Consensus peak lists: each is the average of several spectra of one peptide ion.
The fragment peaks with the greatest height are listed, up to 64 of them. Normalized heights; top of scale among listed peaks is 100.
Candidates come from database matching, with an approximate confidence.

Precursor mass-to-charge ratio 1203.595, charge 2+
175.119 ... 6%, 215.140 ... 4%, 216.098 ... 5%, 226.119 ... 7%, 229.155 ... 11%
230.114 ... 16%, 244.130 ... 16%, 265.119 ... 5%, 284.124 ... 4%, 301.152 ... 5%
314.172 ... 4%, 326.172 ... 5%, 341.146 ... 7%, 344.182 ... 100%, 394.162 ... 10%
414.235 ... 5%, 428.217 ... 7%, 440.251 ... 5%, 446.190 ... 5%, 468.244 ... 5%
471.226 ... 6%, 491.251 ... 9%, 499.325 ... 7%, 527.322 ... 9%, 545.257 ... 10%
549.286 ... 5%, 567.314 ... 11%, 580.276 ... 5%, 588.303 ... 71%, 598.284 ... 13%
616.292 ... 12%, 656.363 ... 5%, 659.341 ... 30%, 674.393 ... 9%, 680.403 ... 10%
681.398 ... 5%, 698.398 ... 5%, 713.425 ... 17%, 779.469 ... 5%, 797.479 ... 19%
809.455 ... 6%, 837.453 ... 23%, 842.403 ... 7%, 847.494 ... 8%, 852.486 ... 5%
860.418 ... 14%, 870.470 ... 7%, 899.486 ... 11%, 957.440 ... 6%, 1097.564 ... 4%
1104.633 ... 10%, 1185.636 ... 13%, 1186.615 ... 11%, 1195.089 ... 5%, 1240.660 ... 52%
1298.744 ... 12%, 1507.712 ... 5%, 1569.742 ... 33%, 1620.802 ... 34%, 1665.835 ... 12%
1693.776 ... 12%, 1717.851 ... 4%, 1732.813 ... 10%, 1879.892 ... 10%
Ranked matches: {"KGDLIFYPNSQEDGEPENILK": "fairly high"}
Chemical formula: C107H164N26O37
Intensity explained: 23%
What each peak is:
284.124  b3-NH3
301.152  b3
341.146  PEN internal
414.235  b4
499.325  a5
527.322  b5
567.314  PENIL internal
674.393  b6
713.425  y6
809.455  a7
837.453  b7
899.486  y8
1195.089  prec-NH3++
1507.712  b13
1569.742  y14
1693.776  b15
1732.813  y15
1879.892  y16

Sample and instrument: In terms of species, the sample is from Escherichia coli. The technique used to fragment the peptides was HCD.